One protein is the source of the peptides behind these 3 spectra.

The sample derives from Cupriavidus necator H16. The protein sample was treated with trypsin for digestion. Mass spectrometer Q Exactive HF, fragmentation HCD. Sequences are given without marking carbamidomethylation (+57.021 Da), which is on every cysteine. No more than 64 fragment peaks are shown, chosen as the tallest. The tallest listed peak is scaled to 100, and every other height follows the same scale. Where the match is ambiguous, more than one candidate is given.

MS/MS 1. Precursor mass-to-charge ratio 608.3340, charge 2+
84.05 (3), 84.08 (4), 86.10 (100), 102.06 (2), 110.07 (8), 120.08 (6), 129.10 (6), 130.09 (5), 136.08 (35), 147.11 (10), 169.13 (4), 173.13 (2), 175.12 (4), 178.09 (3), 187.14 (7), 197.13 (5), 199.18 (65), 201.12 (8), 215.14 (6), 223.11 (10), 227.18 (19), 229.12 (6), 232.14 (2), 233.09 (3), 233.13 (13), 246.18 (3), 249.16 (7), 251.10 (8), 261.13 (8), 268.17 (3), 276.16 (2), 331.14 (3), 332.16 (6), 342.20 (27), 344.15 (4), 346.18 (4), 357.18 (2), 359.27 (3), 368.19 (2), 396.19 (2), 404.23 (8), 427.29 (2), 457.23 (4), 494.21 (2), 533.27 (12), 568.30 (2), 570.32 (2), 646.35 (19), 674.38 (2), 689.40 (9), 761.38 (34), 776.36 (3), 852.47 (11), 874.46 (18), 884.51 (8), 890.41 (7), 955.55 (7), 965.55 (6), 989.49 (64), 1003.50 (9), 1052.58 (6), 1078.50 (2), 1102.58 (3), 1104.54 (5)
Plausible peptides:
* LIDIDIETAGR, probability 99%
Fragment ions:
86.10 → L/I immonium
199.18 → a(2)
989.49 → y(9)
761.38 → y(7)
342.20 → b(3)
646.35 → y(6)
227.18 → b(2)
874.46 → y(8)
533.27 → y(5)
201.12 → internal ID-CO
404.23 → y(4)
229.12 → internal ID
175.12 → y(1)
344.15 → internal DID
457.23 → internal IDID
1102.58 → y(10)
84.05 → E-H2O immonium
102.06 → E immonium
570.32 → b(5)
232.14 → y(2)
Likely interfering peptide: YSLYCAVIVK, 2+, precursor 608.33. Ions: y(1) 147.11, y(2) 246.18, b(2) 251.10, y(3) 359.27, y(6) 689.40, y(7) 852.47, y(8) 965.55, y(9) 1052.58

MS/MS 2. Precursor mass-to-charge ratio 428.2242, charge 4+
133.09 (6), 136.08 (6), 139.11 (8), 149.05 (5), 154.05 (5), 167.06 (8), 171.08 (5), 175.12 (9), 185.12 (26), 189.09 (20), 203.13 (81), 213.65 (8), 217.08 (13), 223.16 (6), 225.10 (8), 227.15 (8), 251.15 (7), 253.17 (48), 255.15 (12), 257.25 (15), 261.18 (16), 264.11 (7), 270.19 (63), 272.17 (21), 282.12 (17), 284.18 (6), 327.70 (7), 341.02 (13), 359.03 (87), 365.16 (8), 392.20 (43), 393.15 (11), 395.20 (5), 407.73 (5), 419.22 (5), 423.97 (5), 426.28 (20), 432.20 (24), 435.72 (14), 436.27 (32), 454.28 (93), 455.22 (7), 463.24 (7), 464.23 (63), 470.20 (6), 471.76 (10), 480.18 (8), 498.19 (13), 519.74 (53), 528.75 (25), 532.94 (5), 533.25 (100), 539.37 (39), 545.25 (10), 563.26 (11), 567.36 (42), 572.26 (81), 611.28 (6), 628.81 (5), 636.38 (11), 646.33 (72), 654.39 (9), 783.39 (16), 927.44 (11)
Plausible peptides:
* LRPSLSEGSHITCPR, probability 99%
Fragment ions:
533.25 → y(4)
454.28 → b(4)
572.26 → y(10)^2
646.33 → y(5)
464.23 → y(8)^2
519.74 → y(9)-H2O^2
253.17 → b(2)-NH3
392.20 → y(6)^2
567.36 → b(5)
539.37 → a(5)
436.27 → b(4)-H2O
528.75 → y(9)^2
432.20 → y(3)
272.17 → y(2)
189.09 → internal SE-CO
426.28 → a(4)
282.12 → internal GSH
783.39 → y(6)
435.72 → y(7)^2
217.08 → internal SE
255.15 → y(2)-NH3
563.26 → y(10)-H2O^2
927.44 → y(8)
636.38 → b(6)-H2O
175.12 → y(1)
654.39 → b(6)
225.10 → internal SH
455.22 → y(8)-H2O^2
264.11 → internal GSH-H2O
251.15 → internal HI
327.70 → b(6)^2
223.16 → internal HI-CO
284.18 → b(5)^2
532.94 → y(14)^3
628.81 → y(11)^2
395.20 → internal GSHI
423.97 → precursor-NH3^4

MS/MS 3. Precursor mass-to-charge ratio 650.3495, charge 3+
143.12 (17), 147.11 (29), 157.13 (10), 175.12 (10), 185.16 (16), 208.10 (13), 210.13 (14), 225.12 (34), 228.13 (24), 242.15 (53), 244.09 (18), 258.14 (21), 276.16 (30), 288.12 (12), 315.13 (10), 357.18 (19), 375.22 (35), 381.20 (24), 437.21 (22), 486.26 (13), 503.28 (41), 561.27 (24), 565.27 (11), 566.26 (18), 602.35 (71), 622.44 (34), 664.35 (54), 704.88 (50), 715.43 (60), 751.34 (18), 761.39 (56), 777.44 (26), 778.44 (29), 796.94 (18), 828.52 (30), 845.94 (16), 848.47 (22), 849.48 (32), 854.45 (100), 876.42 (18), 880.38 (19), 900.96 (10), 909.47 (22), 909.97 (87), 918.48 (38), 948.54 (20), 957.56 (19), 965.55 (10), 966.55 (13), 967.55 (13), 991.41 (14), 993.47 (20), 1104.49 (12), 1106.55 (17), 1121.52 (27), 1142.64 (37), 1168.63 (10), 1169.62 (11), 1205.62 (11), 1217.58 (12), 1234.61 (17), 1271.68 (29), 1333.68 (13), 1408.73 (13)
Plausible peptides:
* IQDALHEGQELIVQVEK, probability 99%
Fragment ions:
854.45 → y(15)^2
909.97 → y(16)-NH3^2
602.35 → y(5)
715.43 → y(6)
242.15 → b(2)
704.88 → y(12)^2
503.28 → y(4)
918.48 → y(16)^2
1142.64 → y(10)
375.22 → y(3)
225.12 → b(2)-NH3
828.52 → y(7)
276.16 → y(2)
1271.68 → y(11)
147.11 → y(1)
1121.52 → b(10)
561.27 → b(10)^2
228.13 → internal VQ
437.21 → internal DALH
909.47 → y(16)-H2O^2
258.14 → y(2)-H2O
957.56 → y(8)
357.18 → b(3)
244.09 → internal QD
796.94 → y(14)^2
1234.61 → b(11)
845.94 → y(15)-NH3^2
1408.73 → y(12)
486.26 → y(4)-NH3
1104.49 → b(10)-NH3
1217.58 → b(11)-NH3
315.13 → internal QDA

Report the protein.
Ribonuclease E (cafA2, Q0K8K8).

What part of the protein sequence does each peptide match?
LIDIDIETAGR (24-34), IQDALHEGQELIVQVEK (89-105), LRPSLSEGSHITCPR (390-404).

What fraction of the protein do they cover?
A total of 43 of 1024 residues (4%).